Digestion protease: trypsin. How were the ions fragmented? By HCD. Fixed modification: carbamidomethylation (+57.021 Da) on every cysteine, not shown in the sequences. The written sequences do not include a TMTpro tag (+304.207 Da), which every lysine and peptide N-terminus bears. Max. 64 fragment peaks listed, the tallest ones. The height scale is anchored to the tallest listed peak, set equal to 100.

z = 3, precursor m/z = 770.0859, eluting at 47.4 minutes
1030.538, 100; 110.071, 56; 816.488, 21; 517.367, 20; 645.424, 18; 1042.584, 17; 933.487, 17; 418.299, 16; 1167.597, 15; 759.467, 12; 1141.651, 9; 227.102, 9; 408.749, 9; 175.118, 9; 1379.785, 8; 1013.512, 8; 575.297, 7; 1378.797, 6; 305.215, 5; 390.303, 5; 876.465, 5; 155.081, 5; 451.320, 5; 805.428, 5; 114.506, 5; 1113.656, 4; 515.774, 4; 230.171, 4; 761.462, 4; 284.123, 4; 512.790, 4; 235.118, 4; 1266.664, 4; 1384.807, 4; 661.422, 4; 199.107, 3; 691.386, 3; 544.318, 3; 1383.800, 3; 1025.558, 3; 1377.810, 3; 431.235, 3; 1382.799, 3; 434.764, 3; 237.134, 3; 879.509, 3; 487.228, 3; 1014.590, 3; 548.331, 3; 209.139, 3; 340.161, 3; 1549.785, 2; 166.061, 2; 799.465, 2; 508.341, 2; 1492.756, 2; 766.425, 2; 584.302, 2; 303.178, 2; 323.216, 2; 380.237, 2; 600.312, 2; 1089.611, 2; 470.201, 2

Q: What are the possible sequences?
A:
* LVQNGPEVHPGANFIQQR (prob. 0.99)

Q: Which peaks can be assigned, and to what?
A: y9 (1030.538), H immonium (110.071), b5 (816.488), b2 (517.367), b3 (645.424), b7 (1042.584), y8 (933.487), b1 (418.299), y10 (1167.597), b4 (759.467), b8 (1141.651), internal PE (227.102), y1 (175.118), y9-NH3 (1013.512), tag ion (305.215), a1 (390.303), y7 (876.465), internal GP (155.081), y6 (805.428), a8 (1113.656), y9(2+) (515.774), internal GPE (284.123), internal HP (235.118), y11 (1266.664), internal PE-CO (199.107), y5 (691.386), y4 (544.318), b7-NH3 (1025.558), y3 (431.235), internal VH (237.134), internal PGANF (487.228), a7 (1014.590), internal VH-CO (209.139), internal PGAN (340.161), y14 (1549.785), b5-NH3 (799.465), y13 (1492.756), y10(2+) (584.302), y2 (303.178), internal PGANFI (600.312)

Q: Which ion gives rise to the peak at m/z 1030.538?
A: The identity of the m/z 1030.538 peak is y9: the last 9 residues (PGANFIQQR), charge 1+.

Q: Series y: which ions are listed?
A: y1, y2, y3, y4, y5, y6, y7, y8, y9, y10, y11, y13 and y14.

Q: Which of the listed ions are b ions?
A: b1, b2, b3, b4, b5, b7 and b8.